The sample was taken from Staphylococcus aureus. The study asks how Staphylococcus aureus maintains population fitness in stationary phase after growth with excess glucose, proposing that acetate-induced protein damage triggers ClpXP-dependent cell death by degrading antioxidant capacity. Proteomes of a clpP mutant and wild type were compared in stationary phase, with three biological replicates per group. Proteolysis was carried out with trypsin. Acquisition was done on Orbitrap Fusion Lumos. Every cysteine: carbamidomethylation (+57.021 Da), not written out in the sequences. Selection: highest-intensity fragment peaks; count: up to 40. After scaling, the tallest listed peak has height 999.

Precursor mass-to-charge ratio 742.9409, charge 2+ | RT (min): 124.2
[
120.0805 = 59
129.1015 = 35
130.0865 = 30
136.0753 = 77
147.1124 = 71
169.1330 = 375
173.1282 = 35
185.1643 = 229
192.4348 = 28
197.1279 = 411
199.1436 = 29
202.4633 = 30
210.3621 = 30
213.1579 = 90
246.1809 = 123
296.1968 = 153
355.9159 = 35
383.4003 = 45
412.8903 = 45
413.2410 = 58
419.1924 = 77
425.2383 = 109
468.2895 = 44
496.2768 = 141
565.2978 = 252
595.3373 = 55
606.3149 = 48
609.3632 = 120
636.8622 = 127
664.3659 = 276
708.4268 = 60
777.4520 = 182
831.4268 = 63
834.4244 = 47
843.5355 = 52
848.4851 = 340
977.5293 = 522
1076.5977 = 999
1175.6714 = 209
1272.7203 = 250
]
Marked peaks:
147.1124 → y1
246.1809 → y2
565.2978 → y5
664.3659 → y6
777.4520 → y7
848.4851 → y8
977.5293 → y9
1076.5977 → y10
1175.6714 → y11
1272.7203 → y12
636.8622 → y12^2
213.1579 → b2
708.4268 → b7
129.1015 → y1-H2O
130.0865 → y1-NH3
185.1643 → a2
169.1330 → internal PV-CO
197.1279 → internal PV
199.1436 → internal VV
296.1968 → internal PVV
413.2410 → internal VEAI
419.1924 → internal VGFD
425.2383 → internal PVVE
496.2768 → internal PVVEA
609.3632 → internal PVVEAI
120.0805 → immonium F
Ranking:
- VLPVVEAIVGFDVK: 0.99
Molecular formula: C71H117N15O19 | Theoretical neutral mass: 1483.8650 Da | Error: +1.5 ppm | Backbone bonds with an ion: 10 of 13 | Neutral mass: 1483.867 Da | Order not shown by the fragments: V1-L2, G10-D12